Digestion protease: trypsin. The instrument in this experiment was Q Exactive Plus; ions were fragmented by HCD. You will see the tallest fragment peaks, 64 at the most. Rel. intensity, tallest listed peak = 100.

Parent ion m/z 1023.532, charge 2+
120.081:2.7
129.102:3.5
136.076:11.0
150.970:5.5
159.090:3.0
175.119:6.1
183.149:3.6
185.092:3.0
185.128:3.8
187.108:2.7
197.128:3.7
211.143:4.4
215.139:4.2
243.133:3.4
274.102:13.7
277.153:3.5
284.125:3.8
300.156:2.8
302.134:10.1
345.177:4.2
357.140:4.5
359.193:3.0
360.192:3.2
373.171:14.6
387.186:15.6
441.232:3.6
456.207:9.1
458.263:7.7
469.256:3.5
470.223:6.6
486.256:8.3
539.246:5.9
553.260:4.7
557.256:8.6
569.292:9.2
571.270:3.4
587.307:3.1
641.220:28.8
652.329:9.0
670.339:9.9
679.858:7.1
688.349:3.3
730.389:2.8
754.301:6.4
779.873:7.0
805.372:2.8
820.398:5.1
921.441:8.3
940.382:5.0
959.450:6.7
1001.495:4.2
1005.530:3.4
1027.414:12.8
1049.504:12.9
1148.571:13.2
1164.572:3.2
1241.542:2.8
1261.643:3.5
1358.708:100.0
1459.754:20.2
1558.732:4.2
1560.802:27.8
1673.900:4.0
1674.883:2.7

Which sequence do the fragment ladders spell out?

The 2+ precursor ion, m/z 1023.532, has neutral mass 2045.049 Da.

For the y series, read from the C-terminus and start from water plus a proton (19.018):
y1 175.119: +156.101 = R
y3 469.256: +294.137 = a gap consistent with F + F
y? 820.398: +351.142 = a gap, not read here
y? 921.441: +101.043 = T
y? 1049.504: +128.063 = Q
y? 1148.571: +99.067 = V
y? 1358.708: +210.137 = a gap that may be L/I + P (this step gives no order)
y? 1459.754: +101.046 = T
y? 1560.802: +101.048 = T
y? 1673.900: +113.098 = L/I
From the end of the y ladder to the whole peptide (MH+): 372.16 = a gap consistent with W + W

Here is the b series, read from the N-terminus and starting from a proton (1.007):
b2 187.108: +186.101 = a gap that may be S + V (this step gives no order)
b3 302.134: +115.026 = D
b4 373.171: +71.037 = A
b5 486.256: +113.085 = L/I
b6 587.307: +101.051 = T
b7 688.349: +101.042 = T

Reading, N- to C-terminus: [186.101 Da]DALTT[210.137 Da]VQT[351.142 Da][294.137 Da]R (unresolved stretches are given as masses). Any L could be I.

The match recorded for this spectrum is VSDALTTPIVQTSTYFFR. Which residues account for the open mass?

186.101 = VS (calculated 186.100)
210.137 = PI (calculated 210.137)
351.142 = STY (calculated 351.143)
294.137 = FF (calculated 294.137)
Peptide mass: 2045.047 Da (calculated).

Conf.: confident, 99%
Peak assignments:
  1358.708 y11
  1560.802 y13
  1459.754 y12
  387.186 int. SDAL
  373.171 b4
  274.102 int. SDA
  1148.571 y9
  1049.504 y8
  136.076 imm Y
  302.134 b3
  670.339 b7-18
  569.292 b6-18
  921.441 y7
  486.256 b5
  458.263 a5
  679.858 y11(2+)
  175.119 y1
  820.398 y6
  211.143 int. PI
  215.139 int. LT
  345.177 a4
  1673.900 y14
  185.128 int. AL
  284.125 b3-18
  197.128 int. LT-18
  183.149 int. PI-28
  469.256 y3
  688.349 b7
  587.307 b6
  730.389 y12(2+)
  300.156 int. DAL
  187.108 b2
  120.081 imm F